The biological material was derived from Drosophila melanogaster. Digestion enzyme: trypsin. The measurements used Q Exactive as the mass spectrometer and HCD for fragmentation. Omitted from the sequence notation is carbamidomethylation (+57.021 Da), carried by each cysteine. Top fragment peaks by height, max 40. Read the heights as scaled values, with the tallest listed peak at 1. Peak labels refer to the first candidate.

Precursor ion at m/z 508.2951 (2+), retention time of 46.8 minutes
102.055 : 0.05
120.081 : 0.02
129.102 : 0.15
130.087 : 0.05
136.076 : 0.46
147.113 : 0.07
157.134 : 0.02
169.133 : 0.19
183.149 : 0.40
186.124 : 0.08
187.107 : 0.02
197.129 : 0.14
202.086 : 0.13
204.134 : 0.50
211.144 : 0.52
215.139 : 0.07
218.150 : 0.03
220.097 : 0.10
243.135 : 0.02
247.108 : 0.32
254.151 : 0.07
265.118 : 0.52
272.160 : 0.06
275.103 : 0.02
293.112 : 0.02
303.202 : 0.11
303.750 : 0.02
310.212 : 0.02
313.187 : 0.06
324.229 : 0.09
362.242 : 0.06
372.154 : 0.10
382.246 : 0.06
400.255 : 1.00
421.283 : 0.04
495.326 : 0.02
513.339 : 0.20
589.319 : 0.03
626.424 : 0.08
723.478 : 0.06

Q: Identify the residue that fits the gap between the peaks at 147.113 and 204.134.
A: The separation is 57.021, consistent with glycine (G) at residue mass 57.021.

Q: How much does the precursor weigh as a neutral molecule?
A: Computed: 1014.576 Da. Method: (m/z − 1.00728) × 2.

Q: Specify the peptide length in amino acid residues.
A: Its length is 9 residues.

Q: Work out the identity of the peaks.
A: y1 (147.113); y2 (204.134); y3 (303.202); y4 (400.255); y5 (513.339); y6 (626.424); y7 (723.478); y7^2 (362.242); b2 (293.112); y1-18 (129.102); y1-17 (130.087); y2-18 (186.124); y2-17 (187.107); y4-18 (382.246); b2-18 (275.103); b3-18 (372.154); a1 (102.055); a2 (265.118); int PV-28 (169.133); int PL-28 (183.149); int PV (197.129); int PL (211.144); int PVG (254.151); int IPV (310.212); int PLI (324.229); int PLIP (421.283); imm Y (136.076)

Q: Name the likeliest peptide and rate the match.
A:
1. EYPLIPVGK - 99%